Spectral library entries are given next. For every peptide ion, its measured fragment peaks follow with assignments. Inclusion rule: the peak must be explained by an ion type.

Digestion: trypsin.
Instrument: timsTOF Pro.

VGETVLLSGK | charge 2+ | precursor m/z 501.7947
201.12/0.042 "int. TV"
286.14/0.044 "b3"
291.16/0.110 "y3"
369.17/0.066 "b4-H2O"
404.25/0.305 "y4"
492.79/0.049 "parent-H2O^2"
517.33/0.236 "y5"
616.39/0.243 "y6"
699.44/0.078 "y7-H2O"
700.43/0.033 "y7-NH3"
717.45/0.710 "y7"
799.45/0.036 "b8"
828.49/0.034 "y8-H2O"
885.49/0.246 "y9-H2O"
903.50/1.000 "y9"
Confidence: 99%

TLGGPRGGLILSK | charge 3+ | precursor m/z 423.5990
234.14/0.039 "y2"
347.23/0.155 "y3"
922.54/0.056 "b10"
997.61/0.288 "y10"
1037.62/0.113 "y11-NH3"
1054.63/1.000 "y11"
1167.72/0.513 "y12"
Confidence: 90%